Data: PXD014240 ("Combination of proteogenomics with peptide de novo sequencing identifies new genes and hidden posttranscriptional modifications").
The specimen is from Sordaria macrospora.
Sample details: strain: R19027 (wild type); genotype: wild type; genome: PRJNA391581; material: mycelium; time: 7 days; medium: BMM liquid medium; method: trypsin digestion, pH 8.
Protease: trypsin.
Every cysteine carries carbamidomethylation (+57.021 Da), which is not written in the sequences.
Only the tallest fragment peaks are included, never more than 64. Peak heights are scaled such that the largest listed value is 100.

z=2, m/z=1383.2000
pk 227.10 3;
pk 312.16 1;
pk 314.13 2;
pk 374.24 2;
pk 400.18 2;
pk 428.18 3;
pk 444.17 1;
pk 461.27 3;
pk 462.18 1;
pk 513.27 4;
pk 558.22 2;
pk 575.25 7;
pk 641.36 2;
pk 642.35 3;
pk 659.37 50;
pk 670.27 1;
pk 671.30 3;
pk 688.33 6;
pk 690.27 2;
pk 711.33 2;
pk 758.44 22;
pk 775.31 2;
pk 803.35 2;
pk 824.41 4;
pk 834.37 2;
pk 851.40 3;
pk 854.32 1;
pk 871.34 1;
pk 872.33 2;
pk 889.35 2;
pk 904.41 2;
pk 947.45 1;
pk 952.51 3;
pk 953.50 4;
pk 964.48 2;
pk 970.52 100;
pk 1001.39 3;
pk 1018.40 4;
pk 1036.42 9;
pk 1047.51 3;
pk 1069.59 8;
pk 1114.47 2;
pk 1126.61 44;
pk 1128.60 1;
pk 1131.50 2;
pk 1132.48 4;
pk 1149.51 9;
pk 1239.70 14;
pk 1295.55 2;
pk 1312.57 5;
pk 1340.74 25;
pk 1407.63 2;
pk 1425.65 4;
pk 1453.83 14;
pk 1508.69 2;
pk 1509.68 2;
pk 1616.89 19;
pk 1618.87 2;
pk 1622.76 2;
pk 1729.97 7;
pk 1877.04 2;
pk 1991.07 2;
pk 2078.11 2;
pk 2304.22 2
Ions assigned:
int. PE	227.10
int. VPD	312.16
int. TDP	314.13
y3	374.24
int. PTSN	400.18
int. PESN	428.18
b5-H2O	444.17
y4	461.27
int. PTSNL	513.27
int. PESNF	575.25
y6-H2O	641.36
y6-NH3	642.35
y6	659.37
b7-H2O	670.27
int. PESNFI	688.33
y7	758.44
b8	775.31
b9-H2O	871.34
b9-NH3	872.33
b9	889.35
y9-H2O	952.51
y9-NH3	953.50
y9	970.52
b10	1036.42
y10	1069.59
y11	1126.61
b11-H2O	1131.50
b11-NH3	1132.48
b11	1149.51
y12	1239.70
b12-NH3	1295.55
b12	1312.57
y13	1340.74
b13-H2O	1407.63
b13	1425.65
y14	1453.83
b14-H2O	1508.69
b14-NH3	1509.68
y15	1616.89
b15-NH3	1622.76
y16	1729.97
y17	1877.04
y18	1991.07
y19	2078.11
y21	2304.22
Candidates, best first:
1. SSATDPESNFIYLTIGVPDVPTSNLK (almost certain)
Mods: none | Mass error: +1.7 ppm | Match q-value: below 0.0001 | Organism: Sordaria macrospora